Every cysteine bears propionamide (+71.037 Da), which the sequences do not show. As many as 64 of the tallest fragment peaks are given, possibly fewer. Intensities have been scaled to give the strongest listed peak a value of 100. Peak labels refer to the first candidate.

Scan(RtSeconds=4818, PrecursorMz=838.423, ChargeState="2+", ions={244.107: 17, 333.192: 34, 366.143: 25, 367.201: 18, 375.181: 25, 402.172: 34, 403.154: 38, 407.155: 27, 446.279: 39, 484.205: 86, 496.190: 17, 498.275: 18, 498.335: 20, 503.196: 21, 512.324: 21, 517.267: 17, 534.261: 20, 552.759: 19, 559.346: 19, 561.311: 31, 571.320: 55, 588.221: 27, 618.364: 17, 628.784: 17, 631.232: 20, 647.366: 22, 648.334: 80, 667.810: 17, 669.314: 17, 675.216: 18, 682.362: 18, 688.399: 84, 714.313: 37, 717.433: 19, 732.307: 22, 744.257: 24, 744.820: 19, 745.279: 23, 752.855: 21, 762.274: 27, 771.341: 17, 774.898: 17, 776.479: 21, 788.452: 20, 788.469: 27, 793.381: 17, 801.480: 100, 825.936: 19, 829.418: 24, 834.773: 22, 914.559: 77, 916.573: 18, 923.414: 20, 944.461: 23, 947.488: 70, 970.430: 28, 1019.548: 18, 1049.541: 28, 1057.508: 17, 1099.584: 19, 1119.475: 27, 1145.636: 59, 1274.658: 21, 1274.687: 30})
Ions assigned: 333.192 [y3]; 446.279 [y4]; 559.346 [y5]; 588.221 [b7]; 688.399 [y6]; 744.257 [b8-H2O]; 762.274 [b8]; 801.480 [y7]; 829.418 [p-H2O 2+]; 914.559 [y8]; 970.430 [b10-H2O]; 1145.636 [y10]; 1274.687 [y11]
Rank 1: GAGTDEGCLIEILASR (confidence 99%)
PTMs: only the fixed ones | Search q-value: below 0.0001 | From protein: Annexin A4 (ANXA4, P09525) | Position in protein: 101-116 | Residues the ladder does not order: G1-D5, A14-R16

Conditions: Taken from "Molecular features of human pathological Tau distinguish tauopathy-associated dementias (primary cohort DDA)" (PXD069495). The material is from Homo sapiens. Experimental condition: material: cerebral cortex; clinical group: chronic traumatic encephalopathy; extract: sarkosyl-insoluble fraction. Enzyme: trypsin. Tandem mass spectra were obtained on timsTOF Pro.